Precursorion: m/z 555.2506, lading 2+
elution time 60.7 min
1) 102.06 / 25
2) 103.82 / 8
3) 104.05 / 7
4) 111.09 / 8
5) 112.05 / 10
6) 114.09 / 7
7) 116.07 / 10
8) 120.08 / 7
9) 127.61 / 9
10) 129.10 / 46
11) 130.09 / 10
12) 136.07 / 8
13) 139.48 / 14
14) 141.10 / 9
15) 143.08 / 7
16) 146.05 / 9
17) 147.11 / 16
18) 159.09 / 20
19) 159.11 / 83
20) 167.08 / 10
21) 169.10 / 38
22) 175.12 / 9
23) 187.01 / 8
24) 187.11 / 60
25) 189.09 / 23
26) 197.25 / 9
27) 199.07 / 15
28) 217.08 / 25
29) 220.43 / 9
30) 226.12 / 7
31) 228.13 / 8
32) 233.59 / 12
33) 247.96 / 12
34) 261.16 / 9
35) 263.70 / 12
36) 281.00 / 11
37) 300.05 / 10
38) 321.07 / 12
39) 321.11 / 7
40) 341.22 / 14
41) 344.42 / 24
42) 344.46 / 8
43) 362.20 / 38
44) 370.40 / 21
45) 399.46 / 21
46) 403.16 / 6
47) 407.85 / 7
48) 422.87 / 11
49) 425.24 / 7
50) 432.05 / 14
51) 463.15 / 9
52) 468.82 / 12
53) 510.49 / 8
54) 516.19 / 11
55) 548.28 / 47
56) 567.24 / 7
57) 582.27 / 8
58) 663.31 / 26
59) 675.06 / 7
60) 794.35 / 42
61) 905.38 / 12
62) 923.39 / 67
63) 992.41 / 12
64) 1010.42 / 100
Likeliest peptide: VSEMDWTNK
Certainty: very strong
Modified residues: none
Precursor error: +0.7 ppm
Cleavages seen: 8 of 8
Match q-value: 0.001
Neutral mass: 1108.487 Da
Peptide ends: one end was not made by the enzyme
Peak identities: y(8) 1010.42, a(2) 159.11, y(7) 923.39, b(2) 187.11, y(4) 548.28, y(1)-H2O 129.10, y(6) 794.35, y(3) 362.20, b(2)-H2O 169.10, y(5) 663.31, imm E 102.06, internal SE 217.08, internal SE-CO 189.09, imm W 159.09, y(1) 147.11, internal SE-H2O 199.07, y(8)-H2O 992.41, y(7)-H2O 905.38, y(1)-NH3 130.09, internal SEMD 463.15, y(2) 261.16, imm M 104.05, internal DWT 403.16

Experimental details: Conditions of this sample: material: cell-free expression reaction (PURE system); time: 16 h at 37 °C; extract: tryptic digest. Digestion enzyme: trypsin. Mass spectrometer: Q Exactive.